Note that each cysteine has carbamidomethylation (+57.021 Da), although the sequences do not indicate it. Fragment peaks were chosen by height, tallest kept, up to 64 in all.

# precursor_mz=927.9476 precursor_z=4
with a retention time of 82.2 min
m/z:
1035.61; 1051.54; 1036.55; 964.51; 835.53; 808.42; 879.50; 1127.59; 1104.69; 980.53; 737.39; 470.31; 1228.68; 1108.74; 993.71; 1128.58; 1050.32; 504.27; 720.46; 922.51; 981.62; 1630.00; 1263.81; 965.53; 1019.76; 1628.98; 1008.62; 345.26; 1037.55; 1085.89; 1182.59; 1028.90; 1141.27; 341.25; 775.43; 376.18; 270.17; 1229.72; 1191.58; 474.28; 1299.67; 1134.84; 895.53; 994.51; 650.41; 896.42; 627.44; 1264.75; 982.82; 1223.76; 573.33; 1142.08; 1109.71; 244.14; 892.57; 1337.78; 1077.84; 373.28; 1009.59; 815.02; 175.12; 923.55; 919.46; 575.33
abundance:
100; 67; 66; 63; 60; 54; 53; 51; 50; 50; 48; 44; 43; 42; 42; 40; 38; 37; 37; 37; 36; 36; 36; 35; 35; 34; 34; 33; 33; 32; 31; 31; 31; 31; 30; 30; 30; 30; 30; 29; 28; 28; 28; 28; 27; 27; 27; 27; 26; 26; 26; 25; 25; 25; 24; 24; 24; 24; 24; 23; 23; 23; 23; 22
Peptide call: KIEFEQFLPMM[+15.9949]QAISN[+0.9840]NKDQATYEDFVEGLR, less likely; else KIEFEQFLPMM[+15.9949]QAISNNKDQATYEDFVEGLR selected as M+1, less likely; else KIEFEQFLPMM[+15.9949]QAISNN[+0.9840]KDQATYEDFVEGLR, less likely; else KIEFEQFLPMM[+15.9949]QAISNNKDQ[+0.9840]ATYEDFVEGLR, less likely
Protein: Myosin light chain 1/3, skeletal muscle isoform (MYL1, P05976)
Protein positions: 107-137
Species: Homo sapiens
Observed mass: 3707.761 Da
Identified fragments for the first candidate: {"175.12": "y1", "345.26": "y3", "474.28": "y4", "573.33": "y5", "720.46": "y6", "835.53": "y7", "964.51": "y8", "1127.59": "y9", "1228.68": "y10", "1299.67": "y11", "650.41": "y11^2+", "1050.32": "y18^2+", "1085.89": "y19^2+", "1223.76": "y21^2+", "1337.78": "y23^2+", "775.43": "b6", "922.51": "b7", "1035.61": "b8", "1263.81": "b10", "270.17": "y2-H2O", "923.55": "b7 M+1", "965.53": "y8 M+1", "1036.55": "b8 M+1", "1128.58": "y9 M+1", "1229.72": "y10 M+1", "1264.75": "b10 M+1"}

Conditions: Sample species: Homo sapiens. The sample: material: skeletal muscle biopsy; clinical group: healthy (no neuromuscular disorder); extract: whole tissue protein lysate, tryptic digest. Digestion of the proteins employed trypsin. Instrument and fragmentation method: Orbitrap Fusion Lumos, HCD. Fragment tolerance: 0.5 m/z.